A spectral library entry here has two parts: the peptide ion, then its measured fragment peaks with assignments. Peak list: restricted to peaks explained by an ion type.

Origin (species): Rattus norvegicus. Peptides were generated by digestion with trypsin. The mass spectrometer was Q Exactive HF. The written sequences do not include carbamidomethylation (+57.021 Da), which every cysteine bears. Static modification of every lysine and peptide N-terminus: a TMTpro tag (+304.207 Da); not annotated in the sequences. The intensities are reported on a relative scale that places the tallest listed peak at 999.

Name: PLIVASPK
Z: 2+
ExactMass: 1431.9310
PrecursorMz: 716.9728
305.214 | 369 <intact tag>;
451.320 | 303 <y1>;
487.356 | 225 <a2>;
515.351 | 591 <b2>;
548.373 | 885 <y2>;
600.440 | 177 <a3>;
628.435 | 769 <b3>;
635.405 | 413 <y3>;
706.442 | 411 <y4>;
727.503 | 561 <b4>;
798.540 | 421 <b5>;
805.510 | 346 <y5>;
857.576 | 53 <a6>;
867.562 | 77 <b6-18>;
885.573 | 312 <b6>;
918.594 | 140 <y6>;
1432.940 | 999 <prec>
END
ID confidence: confident